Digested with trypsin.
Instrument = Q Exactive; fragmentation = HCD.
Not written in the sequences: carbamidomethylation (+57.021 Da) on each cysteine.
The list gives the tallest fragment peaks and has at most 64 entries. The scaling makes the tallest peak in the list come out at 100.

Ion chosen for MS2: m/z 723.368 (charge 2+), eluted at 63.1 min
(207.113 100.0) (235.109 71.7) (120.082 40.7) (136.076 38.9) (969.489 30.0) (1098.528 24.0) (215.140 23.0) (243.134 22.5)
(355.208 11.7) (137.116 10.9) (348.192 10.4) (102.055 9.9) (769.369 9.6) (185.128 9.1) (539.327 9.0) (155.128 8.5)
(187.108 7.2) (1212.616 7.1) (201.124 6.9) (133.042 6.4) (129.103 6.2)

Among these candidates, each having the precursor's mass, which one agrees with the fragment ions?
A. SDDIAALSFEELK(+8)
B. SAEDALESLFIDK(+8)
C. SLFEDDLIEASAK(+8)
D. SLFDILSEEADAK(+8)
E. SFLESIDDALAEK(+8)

It is E, SFLESIDDALAEK(+8). The matched b and y ions number 1 for A, 1 for B, 5 for C, 4 for D and 8 for E.

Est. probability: 99%
Peak annotations: 102.055 = imm E | 120.082 = imm F | 137.116 = y1-H2O | 155.128 = y1 | 185.128 = internal AL | 201.124 = internal SI | 207.113 = a2 | 215.140 = internal LE-CO | 235.109 = b2 | 243.134 = internal LE | 348.192 = b3 | 355.208 = y3 | 539.327 = y5 | 769.369 = y7 | 969.489 = y9 | 1098.528 = y10